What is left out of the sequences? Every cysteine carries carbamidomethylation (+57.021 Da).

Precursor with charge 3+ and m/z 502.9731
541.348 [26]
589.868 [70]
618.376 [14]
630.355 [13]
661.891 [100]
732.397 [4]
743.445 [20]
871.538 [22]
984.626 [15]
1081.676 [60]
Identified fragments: {"y9²⁺": 541.348, "y10²⁺": 589.868, "y11²⁺": 618.376, "y5": 630.355, "y12²⁺": 661.891, "y6": 743.445, "y7": 871.538, "y8": 984.626, "y9": 1081.676}
Sequence: AISGPPLKLQEVVR 0.99
Modified residues: none; Calculated mass: 1505.8930 Da; Intensity explained: 99%; Bond coverage: 8 of 13; Neutral mass: 1505.897 Da; Residues whose order the peaks leave open: A1-I2, Q10-R14

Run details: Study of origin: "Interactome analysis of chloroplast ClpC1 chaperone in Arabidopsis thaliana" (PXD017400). Origin (species): Arabidopsis thaliana. Sample details: material: rosette leaf, StrepTactin affinity eluate. Digestion protease: trypsin. The instrument used was Q Exactive.